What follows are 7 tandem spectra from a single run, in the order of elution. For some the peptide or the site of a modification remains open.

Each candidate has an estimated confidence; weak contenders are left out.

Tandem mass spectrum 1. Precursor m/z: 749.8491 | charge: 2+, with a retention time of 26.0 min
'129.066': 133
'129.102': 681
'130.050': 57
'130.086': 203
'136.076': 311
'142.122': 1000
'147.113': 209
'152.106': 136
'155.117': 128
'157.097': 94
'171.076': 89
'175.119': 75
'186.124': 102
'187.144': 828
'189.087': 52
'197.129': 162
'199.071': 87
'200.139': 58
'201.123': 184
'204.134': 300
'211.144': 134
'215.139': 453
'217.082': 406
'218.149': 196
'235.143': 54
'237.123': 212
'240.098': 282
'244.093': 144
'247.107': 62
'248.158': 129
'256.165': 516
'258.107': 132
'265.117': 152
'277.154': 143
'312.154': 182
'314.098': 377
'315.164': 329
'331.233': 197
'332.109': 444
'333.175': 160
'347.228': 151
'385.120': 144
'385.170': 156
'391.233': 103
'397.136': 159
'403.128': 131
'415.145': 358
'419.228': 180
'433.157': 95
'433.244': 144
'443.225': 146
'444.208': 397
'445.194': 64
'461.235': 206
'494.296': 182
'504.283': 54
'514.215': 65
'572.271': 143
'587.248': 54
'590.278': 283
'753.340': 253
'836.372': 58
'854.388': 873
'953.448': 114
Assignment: ITDDTVTYEQEGK
Confidence in the match: 0.99
Theoretical neutral mass: 1497.6835 Da | Precursor neutral mass: 1497.684 Da
Matched peaks: [(129.102, "y1-H2O"), (130.086, "y1-NH3"), (136.076, "imm Y"), (147.113, "y1"), (186.124, "y2-H2O"), (187.144, "a2"), (189.087, "TD-CO internal"), (197.129, "b2-H2O"), (199.071, "TD-H2O internal"), (201.123, "TV internal"), (204.134, "y2"), (215.139, "b2"), (217.082, "TD internal"), (237.123, "TY-CO internal"), (240.098, "EQ-H2O internal"), (247.107, "TY-H2O internal"), (258.107, "EQ internal"), (265.117, "TY internal"), (312.154, "b3-H2O"), (314.098, "TDD-H2O internal"), (315.164, "y3-H2O"), (332.109, "TDD internal"), (333.175, "y3"), (433.157, "TDDT internal"), (443.225, "y4-H2O"), (444.208, "y4-NH3"), (445.194, "b4"), (461.235, "y4"), (572.271, "y5-H2O"), (590.278, "y5"), (753.340, "y6"), (836.372, "y7-H2O"), (854.388, "y7"), (953.448, "y8")]

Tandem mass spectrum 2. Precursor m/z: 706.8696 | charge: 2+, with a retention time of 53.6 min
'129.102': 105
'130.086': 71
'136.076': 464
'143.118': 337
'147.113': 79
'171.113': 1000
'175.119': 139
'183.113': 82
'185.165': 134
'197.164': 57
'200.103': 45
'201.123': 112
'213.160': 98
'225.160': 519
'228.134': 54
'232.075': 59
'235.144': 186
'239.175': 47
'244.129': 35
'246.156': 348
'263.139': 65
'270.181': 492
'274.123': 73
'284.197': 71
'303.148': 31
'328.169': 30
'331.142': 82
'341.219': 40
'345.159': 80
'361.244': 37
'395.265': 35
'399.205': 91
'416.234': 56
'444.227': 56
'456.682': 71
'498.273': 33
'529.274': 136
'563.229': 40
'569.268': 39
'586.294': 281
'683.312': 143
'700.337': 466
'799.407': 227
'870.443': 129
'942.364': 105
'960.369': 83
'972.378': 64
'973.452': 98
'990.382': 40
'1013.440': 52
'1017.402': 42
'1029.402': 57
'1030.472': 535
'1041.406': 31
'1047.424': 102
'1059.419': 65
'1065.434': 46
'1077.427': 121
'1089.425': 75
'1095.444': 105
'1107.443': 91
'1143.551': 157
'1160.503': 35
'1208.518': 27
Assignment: VAVLGCAVNGPGEAR
Confidence in the match: 0.99
Theoretical neutral mass: 1411.7242 Da | Precursor neutral mass: 1411.725 Da
Matched peaks: [(143.118, "a2"), (171.113, "b2"), (175.119, "y1"), (185.165, "VL-CO internal"), (213.160, "VL internal"), (232.075, "GCA internal"), (246.156, "y2"), (270.181, "b3"), (274.123, "LGC internal"), (284.197, "AVL internal"), (331.142, "GCAV internal"), (341.219, "AVLG internal"), (345.159, "LGCA internal"), (529.274, "y5"), (569.268, "y6-NH3"), (586.294, "y6"), (683.312, "y7-NH3"), (700.337, "y7"), (799.407, "y8"), (870.443, "y9"), (973.452, "y10"), (1013.440, "y11-NH3"), (1030.472, "y11"), (1143.551, "y12")]

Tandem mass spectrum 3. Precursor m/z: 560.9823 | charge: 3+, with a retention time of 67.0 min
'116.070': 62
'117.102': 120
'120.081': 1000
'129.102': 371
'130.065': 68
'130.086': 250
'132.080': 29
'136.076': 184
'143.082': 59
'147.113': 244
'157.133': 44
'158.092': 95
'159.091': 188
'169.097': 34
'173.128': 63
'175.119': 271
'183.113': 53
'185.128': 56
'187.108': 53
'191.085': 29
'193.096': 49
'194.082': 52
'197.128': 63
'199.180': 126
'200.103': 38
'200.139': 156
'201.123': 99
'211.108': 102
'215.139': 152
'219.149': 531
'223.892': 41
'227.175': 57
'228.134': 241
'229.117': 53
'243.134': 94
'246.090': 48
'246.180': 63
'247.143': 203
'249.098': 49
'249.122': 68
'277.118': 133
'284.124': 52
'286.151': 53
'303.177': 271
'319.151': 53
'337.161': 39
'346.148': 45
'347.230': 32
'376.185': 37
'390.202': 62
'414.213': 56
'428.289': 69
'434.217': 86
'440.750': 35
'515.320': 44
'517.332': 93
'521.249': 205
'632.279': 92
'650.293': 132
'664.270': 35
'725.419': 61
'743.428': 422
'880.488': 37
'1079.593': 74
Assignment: VFELIAQHPEGLTVK
Confidence in the match: 0.99
Theoretical neutral mass: 1679.9247 Da | Precursor neutral mass: 1679.925 Da
Matched peaks: [(120.081, "imm F"), (129.102, "y1-H2O"), (130.086, "y1-NH3"), (147.113, "y1"), (219.149, "a2"), (246.180, "y2"), (247.143, "b2"), (284.124, "PEG internal"), (337.161, "AQH internal"), (347.230, "y3"), (376.185, "b3"), (390.202, "FEL internal"), (440.750, "y8++"), (517.332, "y5"), (725.419, "y7-H2O"), (743.428, "y7"), (880.488, "y8"), (1079.593, "y10")]

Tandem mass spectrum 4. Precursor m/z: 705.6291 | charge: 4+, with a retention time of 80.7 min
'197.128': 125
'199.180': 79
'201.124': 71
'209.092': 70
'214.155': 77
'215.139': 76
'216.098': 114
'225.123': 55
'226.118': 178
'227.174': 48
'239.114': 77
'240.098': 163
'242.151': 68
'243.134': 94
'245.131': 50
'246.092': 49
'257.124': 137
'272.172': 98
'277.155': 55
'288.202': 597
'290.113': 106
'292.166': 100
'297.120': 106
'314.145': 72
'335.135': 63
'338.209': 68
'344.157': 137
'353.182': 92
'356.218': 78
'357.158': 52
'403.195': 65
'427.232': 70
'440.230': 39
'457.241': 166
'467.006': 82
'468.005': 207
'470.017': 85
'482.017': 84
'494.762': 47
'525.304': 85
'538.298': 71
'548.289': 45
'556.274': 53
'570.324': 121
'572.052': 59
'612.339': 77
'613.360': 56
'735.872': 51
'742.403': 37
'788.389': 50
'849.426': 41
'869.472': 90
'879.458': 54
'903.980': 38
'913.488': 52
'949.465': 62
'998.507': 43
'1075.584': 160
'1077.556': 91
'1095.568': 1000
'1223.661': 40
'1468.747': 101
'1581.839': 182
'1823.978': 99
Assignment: ISQQIGQQIELLMNKPEGSLSSYKK
Confidence in the match: 0.70
Other contenders: ISQQLGQQIELLMNKPEGSLSSYKK, probability 0.25
Precursor neutral mass: 2818.487 Da
Matched peaks (first sequence): [(201.124, "b2"), (314.145, "GQQ internal"), (338.209, "IEL-H2O internal"), (344.157, "SQQ internal"), (356.218, "IEL internal"), (427.232, "QQIG internal"), (457.241, "b4"), (525.304, "y4"), (548.289, "y10++"), (570.324, "b5"), (612.339, "y5"), (869.472, "y8"), (903.980, "y16-NH3++"), (998.507, "y9"), (1077.556, "y10-H2O"), (1095.568, "y10"), (1223.661, "y11"), (1468.747, "y13"), (1581.839, "y14"), (1823.978, "y16")]

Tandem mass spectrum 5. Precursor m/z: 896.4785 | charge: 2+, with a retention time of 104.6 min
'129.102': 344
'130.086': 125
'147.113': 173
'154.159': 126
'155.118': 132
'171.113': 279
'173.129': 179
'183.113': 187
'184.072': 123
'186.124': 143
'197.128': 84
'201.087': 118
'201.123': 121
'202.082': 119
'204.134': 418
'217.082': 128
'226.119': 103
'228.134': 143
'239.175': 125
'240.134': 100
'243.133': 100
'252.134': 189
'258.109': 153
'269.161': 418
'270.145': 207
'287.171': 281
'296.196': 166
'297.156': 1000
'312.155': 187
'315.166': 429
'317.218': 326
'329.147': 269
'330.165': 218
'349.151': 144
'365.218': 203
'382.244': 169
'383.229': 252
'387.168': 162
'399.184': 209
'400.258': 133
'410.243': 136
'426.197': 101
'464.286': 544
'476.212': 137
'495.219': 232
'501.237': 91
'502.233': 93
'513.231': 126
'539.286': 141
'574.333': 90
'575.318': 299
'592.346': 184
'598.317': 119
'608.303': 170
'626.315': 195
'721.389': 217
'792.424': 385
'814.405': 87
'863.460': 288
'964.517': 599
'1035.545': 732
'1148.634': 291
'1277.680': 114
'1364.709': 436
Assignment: IGGSISEIATAAEQFLGK
Confidence in the match: 0.99
Theoretical neutral mass: 1790.9414 Da | Precursor neutral mass: 1790.942 Da
Matched peaks: [(129.102, "y1-H2O"), (130.086, "y1-NH3"), (147.113, "y1"), (171.113, "b2"), (173.129, "SI-CO internal"), (183.113, "SI-H2O internal"), (184.072, "GGS-H2O internal"), (186.124, "y2-H2O"), (201.087, "AE internal"), (201.123, "SI internal"), (202.082, "GGS internal"), (204.134, "y2"), (217.082, "SE internal"), (228.134, "b3"), (243.133, "EI internal"), (258.109, "EQ internal"), (287.171, "a4"), (297.156, "b4-H2O"), (312.155, "ISE-H2O internal"), (315.166, "b4"), (317.218, "y3"), (329.147, "AEQ internal"), (330.165, "ISE internal"), (410.243, "b5-H2O"), (464.286, "y4"), (476.212, "AEQF internal"), (575.318, "y5-NH3"), (592.346, "y5"), (626.315, "b7-H2O"), (721.389, "y6"), (792.424, "y7"), (863.460, "y8"), (964.517, "y9"), (1035.545, "y10"), (1148.634, "y11"), (1277.680, "y12"), (1364.709, "y13")]

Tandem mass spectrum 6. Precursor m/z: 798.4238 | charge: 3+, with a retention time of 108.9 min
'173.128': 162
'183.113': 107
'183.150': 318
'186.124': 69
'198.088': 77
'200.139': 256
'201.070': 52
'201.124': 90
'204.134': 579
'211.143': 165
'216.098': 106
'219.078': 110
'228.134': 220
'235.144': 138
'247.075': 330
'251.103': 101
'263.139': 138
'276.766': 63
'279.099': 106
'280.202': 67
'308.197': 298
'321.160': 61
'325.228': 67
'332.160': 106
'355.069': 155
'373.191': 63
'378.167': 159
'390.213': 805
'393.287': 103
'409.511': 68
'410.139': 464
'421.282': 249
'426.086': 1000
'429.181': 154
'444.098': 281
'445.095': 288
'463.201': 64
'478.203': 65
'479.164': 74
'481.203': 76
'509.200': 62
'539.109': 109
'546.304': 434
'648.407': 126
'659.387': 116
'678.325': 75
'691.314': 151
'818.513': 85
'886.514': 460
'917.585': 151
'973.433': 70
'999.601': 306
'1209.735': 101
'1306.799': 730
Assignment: MDYVYSISQPPILGGLLGVWGK
Confidence in the match: 0.99
Theoretical neutral mass: 2392.2501 Da | Precursor neutral mass: 2392.250 Da
Matched peaks: [(173.128, "SI-CO internal"), (183.113, "SI-H2O internal"), (183.150, "PI-CO internal"), (186.124, "y2-H2O"), (198.088, "SQ-H2O internal"), (201.124, "SI internal"), (204.134, "y2"), (211.143, "PI internal"), (216.098, "SQ internal"), (219.078, "a2"), (228.134, "LGG internal"), (235.144, "YV-CO internal"), (247.075, "b2"), (251.103, "YS internal"), (263.139, "YV internal"), (279.099, "DY internal"), (308.197, "PPI internal"), (373.191, "y3-NH3"), (378.167, "DYV internal"), (390.213, "y3"), (410.139, "b3"), (421.282, "PPIL internal"), (509.200, "b4"), (546.304, "y5"), (659.387, "y6"), (886.514, "y9"), (999.601, "y10"), (1209.735, "y12"), (1306.799, "y13")]

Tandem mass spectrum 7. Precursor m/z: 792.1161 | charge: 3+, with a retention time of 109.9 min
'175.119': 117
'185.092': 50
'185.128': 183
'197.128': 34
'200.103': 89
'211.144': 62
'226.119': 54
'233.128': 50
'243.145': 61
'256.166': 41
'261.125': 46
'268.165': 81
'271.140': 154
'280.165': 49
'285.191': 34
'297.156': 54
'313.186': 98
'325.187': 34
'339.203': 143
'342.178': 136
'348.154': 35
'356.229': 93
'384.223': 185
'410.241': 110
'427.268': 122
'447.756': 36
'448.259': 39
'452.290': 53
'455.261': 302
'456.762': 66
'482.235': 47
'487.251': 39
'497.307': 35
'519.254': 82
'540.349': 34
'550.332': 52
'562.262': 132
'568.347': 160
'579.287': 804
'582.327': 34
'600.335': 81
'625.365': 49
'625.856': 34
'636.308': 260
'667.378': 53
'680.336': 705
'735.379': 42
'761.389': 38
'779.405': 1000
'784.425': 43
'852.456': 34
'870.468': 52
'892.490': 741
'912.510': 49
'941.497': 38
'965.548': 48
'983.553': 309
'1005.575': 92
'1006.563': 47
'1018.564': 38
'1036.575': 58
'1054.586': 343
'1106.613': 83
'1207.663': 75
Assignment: LAAGAAIGSTVAAITTLLVTPYSGR
Confidence in the match: 0.99
Theoretical neutral mass: 2373.3268 Da | Precursor neutral mass: 2373.326 Da
Matched peaks: [(175.119, "y1"), (185.128, "b2"), (200.103, "AAG internal"), (233.128, "PY-CO internal"), (256.166, "b3"), (261.125, "PY internal"), (271.140, "AAGA internal"), (285.191, "a4"), (313.186, "b4"), (348.154, "PYS internal"), (356.229, "a5"), (384.223, "b5"), (427.268, "a6"), (455.261, "b6"), (482.235, "y4"), (540.349, "a7"), (550.332, "b7-H2O"), (562.262, "y5-NH3"), (568.347, "b7"), (579.287, "y5"), (625.365, "b8"), (680.336, "y6"), (761.389, "y7-H2O"), (779.405, "y7"), (892.490, "y8"), (912.510, "b11"), (965.548, "b12-H2O"), (983.553, "b12"), (1005.575, "y9"), (1036.575, "b13-H2O"), (1054.586, "b13"), (1106.613, "y10"), (1207.663, "y11")]

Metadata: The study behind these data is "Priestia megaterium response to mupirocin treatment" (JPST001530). Source species: Priestia megaterium NBRC 15308 = ATCC 14581. Sample conditions: strain: NBRC 15308 (ATCC 14581). Proteins were subjected to digestion with trypsin. Instrument of acquisition: Q Exactive.